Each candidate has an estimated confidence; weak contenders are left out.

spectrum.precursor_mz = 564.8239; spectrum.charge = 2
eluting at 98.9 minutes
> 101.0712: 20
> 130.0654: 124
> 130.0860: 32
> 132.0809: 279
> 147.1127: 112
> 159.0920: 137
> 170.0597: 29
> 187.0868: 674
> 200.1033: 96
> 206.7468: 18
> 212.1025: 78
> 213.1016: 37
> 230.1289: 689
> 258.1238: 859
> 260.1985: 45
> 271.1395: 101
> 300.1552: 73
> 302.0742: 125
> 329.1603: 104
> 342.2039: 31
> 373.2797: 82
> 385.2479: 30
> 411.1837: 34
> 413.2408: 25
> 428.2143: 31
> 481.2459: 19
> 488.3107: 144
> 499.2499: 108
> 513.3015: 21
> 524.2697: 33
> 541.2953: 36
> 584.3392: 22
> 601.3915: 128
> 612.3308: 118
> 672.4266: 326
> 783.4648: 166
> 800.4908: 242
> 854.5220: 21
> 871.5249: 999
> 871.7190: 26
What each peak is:
- 147.11: y1+
- 260.20: y2+
- 373.28: y3+
- 488.31: y4+
- 601.39: y5+
- 672.43: y6+
- 800.49: y7+
- 871.52: y8+
- 258.12: b2+
- 329.16: b3+
- 130.09: y1-NH3+
- 783.46: y7-NH3+
- 230.13: a2+
- 200.10: int AQ
- 271.14: int AQA
- 300.16: int ALD
- 342.20: int LDI
- 413.24: int ALDI
- 428.21: int QALD
- 101.07: Q immonium
- 159.09: W immonium
Peptide call: AWAQALDILK
Est. probability: 99%
Modifications: none; Chemical formula: C53H85N13O14; Theoretical neutral mass: 1127.6339 Da; Mass error: -0.6 ppm; Bonds covered: 8 of 9; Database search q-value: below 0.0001; Organism: Liquorilactobacillus hordei; Residues whose order the peaks leave open: A1-W2

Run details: Sample conditions: organism: Liquorilactobacillus hordei; strain: TMW 1.1822; material: whole culture cells; treatment: none (single culture); time: 10 hour; medium: water kefir medium. Protease used: trypsin. The peptide ions were fragmented by HCD; the mass spectrometer was Q Exactive HF.